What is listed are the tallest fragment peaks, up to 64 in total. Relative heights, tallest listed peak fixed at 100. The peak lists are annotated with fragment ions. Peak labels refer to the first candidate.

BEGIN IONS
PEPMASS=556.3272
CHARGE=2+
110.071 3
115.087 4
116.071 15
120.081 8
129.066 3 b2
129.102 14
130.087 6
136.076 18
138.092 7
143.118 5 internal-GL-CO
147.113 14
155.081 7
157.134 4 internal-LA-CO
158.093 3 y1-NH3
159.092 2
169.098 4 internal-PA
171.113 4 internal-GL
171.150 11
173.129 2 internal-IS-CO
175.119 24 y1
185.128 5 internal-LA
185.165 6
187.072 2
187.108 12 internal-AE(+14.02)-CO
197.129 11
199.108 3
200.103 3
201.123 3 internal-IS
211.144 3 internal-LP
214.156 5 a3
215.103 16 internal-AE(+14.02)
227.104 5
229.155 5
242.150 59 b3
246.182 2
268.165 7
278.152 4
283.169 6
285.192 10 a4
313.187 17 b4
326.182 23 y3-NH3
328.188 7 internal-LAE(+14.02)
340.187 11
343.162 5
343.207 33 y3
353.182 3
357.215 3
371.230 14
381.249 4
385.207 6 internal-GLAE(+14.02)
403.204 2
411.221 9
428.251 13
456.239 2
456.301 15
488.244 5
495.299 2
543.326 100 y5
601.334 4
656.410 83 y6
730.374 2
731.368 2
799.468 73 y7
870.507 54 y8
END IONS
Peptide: AGLAE(+14.02)ISLPAR, probability 90%
Calculated mass: 1110.6397 Da | Mass error: +0.1 ppm | Intensity explained: 68% | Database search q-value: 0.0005 | Taxon: Bacillus subtilis | Measured neutral mass: 1110.640 Da

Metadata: The sample under study is from Bacillus subtilis subsp. subtilis str. 168. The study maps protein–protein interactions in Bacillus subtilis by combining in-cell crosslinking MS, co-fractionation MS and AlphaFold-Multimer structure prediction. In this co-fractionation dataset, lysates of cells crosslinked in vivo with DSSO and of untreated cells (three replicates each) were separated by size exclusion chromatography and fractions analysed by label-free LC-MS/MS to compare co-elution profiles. Sample conditions: strain: 168. Peptides were produced with trypsin as the protease. Acquisition instrument: Q Exactive.